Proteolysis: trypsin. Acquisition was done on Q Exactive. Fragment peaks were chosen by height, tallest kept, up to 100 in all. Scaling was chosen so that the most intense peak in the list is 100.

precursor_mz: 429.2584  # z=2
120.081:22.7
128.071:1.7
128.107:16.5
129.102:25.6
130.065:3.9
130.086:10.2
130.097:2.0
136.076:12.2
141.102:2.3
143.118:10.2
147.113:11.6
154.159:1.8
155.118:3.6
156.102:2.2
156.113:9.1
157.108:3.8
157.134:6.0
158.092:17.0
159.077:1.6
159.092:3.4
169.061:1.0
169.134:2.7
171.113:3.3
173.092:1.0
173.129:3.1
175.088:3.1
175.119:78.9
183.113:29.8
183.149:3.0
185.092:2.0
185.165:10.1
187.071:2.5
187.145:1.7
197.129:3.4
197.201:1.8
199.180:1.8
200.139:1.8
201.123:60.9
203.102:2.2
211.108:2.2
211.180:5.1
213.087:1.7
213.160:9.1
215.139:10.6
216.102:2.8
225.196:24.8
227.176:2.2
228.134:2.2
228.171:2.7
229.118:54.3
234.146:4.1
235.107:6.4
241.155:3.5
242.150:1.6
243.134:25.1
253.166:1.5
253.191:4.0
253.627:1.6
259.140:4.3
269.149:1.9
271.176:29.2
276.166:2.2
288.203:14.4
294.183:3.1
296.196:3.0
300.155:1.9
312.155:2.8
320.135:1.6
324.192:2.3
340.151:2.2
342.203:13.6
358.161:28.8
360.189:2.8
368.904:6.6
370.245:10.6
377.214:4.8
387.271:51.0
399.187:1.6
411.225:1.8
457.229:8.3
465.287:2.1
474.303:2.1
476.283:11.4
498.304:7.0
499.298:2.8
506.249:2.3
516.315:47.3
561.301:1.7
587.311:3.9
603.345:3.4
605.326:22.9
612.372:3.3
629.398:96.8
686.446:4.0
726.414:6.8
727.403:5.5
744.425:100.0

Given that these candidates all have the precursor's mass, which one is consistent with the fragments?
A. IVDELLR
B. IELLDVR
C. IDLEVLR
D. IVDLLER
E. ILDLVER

The answer is C. How many b and y ions does each candidate match? 5 for A, 3 for B, 8 for C, 3 for D and 5 for E.

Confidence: very high
Assignments:
ion	m/z
y1	175.119
y2	288.203
y3	387.271
y4	516.315
y5	629.398
y6	744.425
b2	229.118
b3	342.203
y1-H2O	157.108
y1-NH3	158.092
y2-NH3	271.176
y3-NH3	370.245
y4-H2O	498.304
y5-NH3	612.372
y6-H2O	726.414
y6-NH3	727.403
b2-H2O	211.108
b3-H2O	324.192
a2	201.123
int(VL-CO)	185.165
int(VL)	213.160
int(LE-CO)	215.139
int(LE)	243.134
int(DLE-H2O)	340.151
int(DLE)	358.161
int(DLEV)	457.229